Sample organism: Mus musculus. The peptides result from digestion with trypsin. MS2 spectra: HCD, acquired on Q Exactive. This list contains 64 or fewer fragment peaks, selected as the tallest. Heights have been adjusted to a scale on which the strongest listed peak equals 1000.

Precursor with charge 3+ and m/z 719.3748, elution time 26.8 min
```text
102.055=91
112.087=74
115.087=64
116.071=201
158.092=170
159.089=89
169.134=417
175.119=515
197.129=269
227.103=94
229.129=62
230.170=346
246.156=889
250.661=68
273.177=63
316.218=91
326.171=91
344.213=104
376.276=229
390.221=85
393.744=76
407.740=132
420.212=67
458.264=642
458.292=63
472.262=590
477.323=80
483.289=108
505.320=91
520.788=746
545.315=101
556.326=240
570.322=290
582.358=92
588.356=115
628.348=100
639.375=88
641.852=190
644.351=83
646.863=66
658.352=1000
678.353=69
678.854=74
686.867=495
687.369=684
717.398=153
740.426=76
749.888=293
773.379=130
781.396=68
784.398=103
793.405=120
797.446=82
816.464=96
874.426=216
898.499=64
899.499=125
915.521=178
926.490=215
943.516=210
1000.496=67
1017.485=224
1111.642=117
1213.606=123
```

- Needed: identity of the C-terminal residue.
  R = arginine.

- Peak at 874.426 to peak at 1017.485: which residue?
  That is a gap of 143.059, so it matches glutamate (E) with methylation (residue mass 143.058).

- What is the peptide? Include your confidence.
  {"[TMT6plex]-NRVGTGEPVE[Methyl]TDSPVEAR": 0.90}

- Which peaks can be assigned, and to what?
  102.055 → Imm-E
112.087 → Imm-R-NH3
158.092 → y1-NH3
169.134 → internal PV-CO
175.119 → y1
197.129 → internal PV
227.103 → internal EP
229.129 → y2-NH3
230.170 → tag ion
246.156 → y2
250.661 → b2++
316.218 → a1
326.171 → internal EPV
344.213 → b1
407.740 → b6++
472.262 → b7++
483.289 → b2-NH3
520.788 → b8++
570.322 → b9++
582.358 → b3-NH3
639.375 → b4-NH3
641.852 → b10++
658.352 → y6
740.426 → b5-NH3
749.888 → b12++
773.379 → y7
784.398 → b13-H2O++
793.405 → b13++
797.446 → b6-NH3
874.426 → y8
915.521 → a7
926.490 → b7-NH3
943.516 → b7
1017.485 → y9
1213.606 → y11

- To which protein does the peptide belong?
  Titin (Ttn, A2ASS6), residues 14957 to 14974.

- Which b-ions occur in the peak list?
  b1, b2, b6, b7, b8, b9, b10, b12 and b13.

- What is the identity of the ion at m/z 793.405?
  The m/z 793.405 peak is b13++, meaning the first 13 residues (NRVGTGEPVETDS), charge 2+.

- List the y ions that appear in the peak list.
  y1, y2, y6, y7, y8, y9 and y11.